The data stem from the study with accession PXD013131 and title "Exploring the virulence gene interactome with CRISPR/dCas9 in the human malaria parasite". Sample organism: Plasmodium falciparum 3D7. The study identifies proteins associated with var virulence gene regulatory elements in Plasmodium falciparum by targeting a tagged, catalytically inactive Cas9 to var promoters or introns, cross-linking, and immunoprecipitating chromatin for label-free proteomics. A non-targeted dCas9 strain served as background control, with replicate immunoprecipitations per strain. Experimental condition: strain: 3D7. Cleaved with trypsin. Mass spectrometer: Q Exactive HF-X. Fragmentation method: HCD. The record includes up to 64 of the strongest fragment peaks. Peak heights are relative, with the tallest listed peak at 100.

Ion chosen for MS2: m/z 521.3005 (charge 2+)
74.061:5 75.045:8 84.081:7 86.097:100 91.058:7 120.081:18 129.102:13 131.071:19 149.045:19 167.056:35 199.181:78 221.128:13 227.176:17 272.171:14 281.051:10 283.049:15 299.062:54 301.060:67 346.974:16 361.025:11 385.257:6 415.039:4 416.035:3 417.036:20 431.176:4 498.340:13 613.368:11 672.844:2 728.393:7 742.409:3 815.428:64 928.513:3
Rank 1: LISDDIIPR
Certainty: 99%
Mods: none
Elemental formula: C46H80N12O15
Theoretical neutral mass: 1040.5866 Da
Error: -0.2 ppm
Matched intensity: 48%
Cleavages seen: 7 of 8
Protein: Splicing factor 3B subunit 3, putative (PF3D7_1234800, Q8I574)
Residues: 1136-1144
Observed mass: 1040.586 Da
Stretches of unproven order: P8-R9
Identified fragments:
86.097 → imm L/I
199.181 → a2+
815.428 → y7+
227.176 → b2+
272.171 → y2+
498.340 → y4+
613.368 → y5+
728.393 → y6+
385.257 → y3+
431.176 → internal ISDD
928.513 → y8+